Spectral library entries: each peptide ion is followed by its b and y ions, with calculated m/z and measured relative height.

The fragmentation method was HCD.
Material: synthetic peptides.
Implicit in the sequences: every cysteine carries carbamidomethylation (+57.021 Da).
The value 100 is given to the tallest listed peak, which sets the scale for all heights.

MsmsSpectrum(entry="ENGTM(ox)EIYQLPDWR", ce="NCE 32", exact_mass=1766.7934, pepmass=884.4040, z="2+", MZ=[175.119, 244.093, 301.114, 361.198, 402.162, 476.225, 549.197, 573.278, 678.240, 686.362, 791.324, 814.421, 954.387, 977.484, 1082.446, 1090.568, 1219.611], abundance=[23, 9, 4, 100, 7, 13, 3, 79, 1, 21, 2, 25, 4, 62, 2, 17, 14], ion=["y(1)", "b(2)", "b(3)", "y(2)", "b(4)", "y(3)", "b(5)", "y(4)", "b(6)", "y(5)", "b(7)", "y(6)", "b(8)", "y(7)", "b(9)", "y(8)", "y(9)"])

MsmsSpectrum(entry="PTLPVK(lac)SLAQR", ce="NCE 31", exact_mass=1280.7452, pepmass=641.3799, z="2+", MZ=[175.119, 199.108, 303.178, 312.192, 374.215, 387.727, 437.261, 485.788, 487.299, 490.295, 542.330, 574.331, 708.429, 774.447, 873.515, 970.568, 979.582, 1083.652, 1184.700], abundance=[35, 39, 2, 8, 4, 1, 2, 29, 3, 1, 20, 20, 2, 15, 5, 100, 1, 6, 4], ion=["y(1)", "b(2)", "y(2)", "b(3)", "y(3)", "y(6)++", "y(7)++", "y(8)++", "y(4)", "b(9)++", "y(9)++", "y(5)", "b(6)", "y(6)", "y(7)", "y(8)", "b(9)", "y(9)", "y(10)"])

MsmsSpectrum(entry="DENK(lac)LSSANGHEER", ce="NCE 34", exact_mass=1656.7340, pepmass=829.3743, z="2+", MZ=[175.119, 245.077, 304.162, 359.120, 433.204, 559.236, 570.263, 627.284, 741.327, 771.861, 812.365, 899.397, 986.429, 1099.513, 1299.629], abundance=[37, 10, 13, 15, 11, 43, 6, 10, 16, 4, 36, 34, 100, 50, 6], ion=["y(1)", "b(2)", "y(2)", "b(3)", "y(3)", "b(4)", "y(4)", "y(5)", "y(6)", "y(13)++", "y(7)", "y(8)", "y(9)", "y(10)", "y(11)"])

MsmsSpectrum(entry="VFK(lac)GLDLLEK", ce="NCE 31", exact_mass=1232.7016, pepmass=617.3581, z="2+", MZ=[147.113, 247.144, 276.155, 389.239, 447.260, 494.290, 502.324, 504.282, 544.305, 567.824, 730.435, 732.393, 787.456, 845.477, 987.572, 1134.641], abundance=[17, 24, 21, 12, 23, 29, 22, 5, 1, 22, 12, 2, 100, 1, 64, 10], ion=["y(1)", "b(2)", "y(2)", "y(3)", "b(3)", "y(8)++", "y(4)", "b(4)", "b(9)++", "y(9)++", "y(6)", "b(6)", "y(7)", "b(7)", "y(8)", "y(9)"])

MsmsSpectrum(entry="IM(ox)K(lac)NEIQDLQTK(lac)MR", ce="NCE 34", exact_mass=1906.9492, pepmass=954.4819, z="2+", MZ=[175.119, 261.127, 306.159, 461.243, 506.276, 546.279, 575.286, 607.323, 704.328, 735.382, 817.412, 848.466, 897.940, 945.471, 963.493, 1091.551, 1204.635, 1301.641, 1333.678, 1447.721, 1647.837], abundance=[40, 36, 25, 19, 21, 7, 6, 33, 21, 37, 3, 59, 4, 5, 55, 100, 67, 4, 38, 56, 37], ion=["y(1)", "b(2)", "y(2)", "b(3)", "y(3)", "y(8)++", "b(4)", "y(4)", "b(5)", "y(5)", "b(6)", "y(6)", "y(13)++", "b(7)", "y(7)", "y(8)", "y(9)", "b(10)", "y(10)", "y(11)", "y(12)"])

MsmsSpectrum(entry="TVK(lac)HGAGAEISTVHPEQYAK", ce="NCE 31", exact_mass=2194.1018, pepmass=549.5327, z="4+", MZ=[147.113, 180.104, 199.111, 201.123, 218.150, 333.682, 362.193, 368.187, 397.711, 401.239, 436.717, 462.233, 509.272, 518.775, 536.775, 538.298, 553.278, 580.291, 595.320, 598.964, 636.833, 638.314, 662.349, 665.669, 698.692, 701.354, 735.367, 765.383, 794.416, 829.413, 897.942, 923.458, 971.495, 1123.574, 1159.574], abundance=[54, 2, 12, 99, 14, 7, 5, 18, 9, 1, 18, 8, 7, 16, 9, 8, 12, 56, 15, 6, 6, 15, 5, 64, 15, 2, 100, 7, 32, 6, 3, 42, 15, 2, 3], ion=["y(1)", "b(4)+++", "b(5)+++", "b(2)", "y(2)", "b(6)++", "b(7)++", "y(6)++", "b(8)++", "b(3)", "y(7)++", "b(9)++", "y(4)", "b(10)++", "y(9)++", "b(4)", "y(16)+++", "y(10)++", "b(5)", "y(17)+++", "y(11)++", "y(5)", "b(13)++", "y(18)+++", "y(19)+++", "y(12)++", "y(6)", "y(14)++", "b(8)", "y(16)++", "y(17)++", "b(9)", "y(8)", "b(11)", "y(10)"])

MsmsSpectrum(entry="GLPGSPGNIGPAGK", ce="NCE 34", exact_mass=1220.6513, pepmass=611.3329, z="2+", MZ=[147.113, 171.113, 204.134, 275.171, 325.187, 405.727, 412.219, 526.280, 713.394, 793.420, 810.447, 1051.553], abundance=[43, 6, 8, 9, 5, 5, 6, 26, 35, 14, 100, 31], ion=["y(1)", "b(2)", "y(2)", "y(3)", "b(4)", "y(9)++", "b(5)", "y(12)++", "y(8)", "b(9)", "y(9)", "y(12)"])

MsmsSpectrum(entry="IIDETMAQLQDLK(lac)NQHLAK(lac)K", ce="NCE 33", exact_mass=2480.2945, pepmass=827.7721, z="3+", MZ=[147.113, 227.175, 342.202, 347.229, 418.266, 531.350, 572.293, 668.409, 669.872, 733.902, 790.444, 854.473, 889.992, 910.510, 1070.557, 1110.627, 1128.070, 1223.711, 1338.738, 1466.796, 1579.880, 1778.976], abundance=[22, 100, 26, 34, 36, 23, 13, 29, 11, 10, 13, 14, 43, 43, 12, 41, 18, 25, 52, 20, 27, 11], ion=["y(1)", "b(2)", "b(3)", "y(2)", "y(3)", "y(4)", "b(5)", "y(5)", "y(10)++", "y(11)++", "y(12)++", "y(13)++", "y(14)++", "y(7)", "y(17)++", "y(8)", "y(18)++", "y(9)", "y(10)", "y(11)", "y(12)", "y(14)"])

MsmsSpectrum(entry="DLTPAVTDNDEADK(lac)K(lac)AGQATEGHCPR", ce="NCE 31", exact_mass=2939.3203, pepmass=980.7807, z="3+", MZ=[175.119, 229.118, 272.172, 330.166, 498.256, 597.324, 626.283, 849.897, 856.373, 879.407, 927.410, 943.437, 949.937, 1042.469, 1093.508, 1112.490, 1222.043, 1335.085, 1413.154], abundance=[32, 78, 37, 31, 7, 16, 10, 2, 2, 5, 2, 3, 3, 2, 2, 8, 8, 100, 10], ion=["y(1)", "b(2)", "y(2)", "b(3)", "b(5)", "b(6)", "y(5)", "y(14)++", "y(7)", "b(15)++", "y(8)", "b(17)++", "y(16)++", "b(10)", "b(20)++", "y(10)", "y(21)++", "b(24)++", "y(25)++"])

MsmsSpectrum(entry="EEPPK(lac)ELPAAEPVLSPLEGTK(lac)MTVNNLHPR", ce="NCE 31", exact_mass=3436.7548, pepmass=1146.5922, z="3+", MZ=[175.119, 259.092, 272.172, 409.231, 453.198, 522.315, 636.358, 750.401, 782.357, 784.896, 830.427, 889.965, 895.441, 933.481, 935.496, 950.517, 990.023, 992.494, 1079.052, 1081.557, 1088.083, 1152.604, 1263.610, 1272.168, 1281.673, 1328.710, 1393.231, 1439.742, 1459.731, 1568.785, 1654.863, 1659.848, 1681.869, 1778.922], abundance=[25, 6, 100, 26, 12, 12, 6, 10, 18, 19, 3, 72, 49, 7, 14, 36, 6, 15, 8, 25, 20, 15, 15, 84, 25, 19, 31, 18, 5, 11, 1, 13, 9, 12], ion=["y(1)", "b(2)", "y(2)", "y(3)", "b(4)", "y(4)", "y(5)", "y(6)", "b(6)", "y(13)++", "b(15)++", "y(15)++", "b(7)", "y(16)++", "b(17)++", "y(8)", "y(17)++", "b(8)", "b(20)++", "y(9)", "y(19)++", "y(20)++", "b(11)", "y(23)++", "y(10)", "y(24)++", "y(25)++", "y(12)", "b(13)", "y(13)", "y(29)++", "b(15)", "y(14)", "y(15)"])

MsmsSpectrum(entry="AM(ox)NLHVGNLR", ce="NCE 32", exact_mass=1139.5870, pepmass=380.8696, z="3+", MZ=[175.119, 219.080, 279.672, 288.203, 292.136, 333.123, 341.671, 348.201, 402.246, 404.743, 427.203, 446.207, 459.267, 461.764, 535.282, 558.336, 583.266, 695.395, 808.479, 922.522], abundance=[51, 15, 2, 19, 9, 12, 1, 60, 15, 13, 4, 3, 100, 26, 52, 65, 9, 36, 5, 1], ion=["y(1)", "b(2)", "y(5)++", "y(2)", "b(5)++", "b(3)", "b(6)++", "y(6)++", "y(3)", "y(7)++", "b(8)++", "b(4)", "y(4)", "y(8)++", "y(9)++", "y(5)", "b(5)", "y(6)", "y(7)", "y(8)"])

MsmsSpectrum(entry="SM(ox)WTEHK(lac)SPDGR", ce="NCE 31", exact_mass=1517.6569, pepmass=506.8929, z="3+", MZ=[175.119, 222.614, 232.140, 235.075, 266.130, 347.167, 366.188, 421.154, 434.717, 444.220, 494.713, 499.239, 531.252, 549.762, 642.802, 651.244, 731.368, 788.303, 868.427, 988.419, 997.470, 1075.451, 1098.517], abundance=[100, 8, 68, 39, 12, 5, 16, 2, 35, 47, 1, 10, 50, 36, 77, 1, 22, 1, 18, 1, 5, 1, 5], ion=["y(1)", "y(4)++", "y(2)", "b(2)", "y(5)++", "y(3)", "y(6)++", "b(3)", "y(7)++", "y(4)", "b(7)++", "y(8)++", "y(5)", "y(9)++", "y(10)++", "b(5)", "y(6)", "b(6)", "y(7)", "b(7)", "y(8)", "b(8)", "y(9)"])

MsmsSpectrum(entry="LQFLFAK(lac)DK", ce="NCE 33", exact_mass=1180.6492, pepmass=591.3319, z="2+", MZ=[147.113, 242.150, 262.140, 389.218, 462.256, 533.293, 680.361, 793.445, 940.514, 1068.572], abundance=[7, 67, 8, 17, 30, 36, 58, 36, 100, 5], ion=["y(1)", "b(2)", "y(2)", "b(3)", "y(3)", "y(4)", "y(5)", "y(6)", "y(7)", "y(8)"])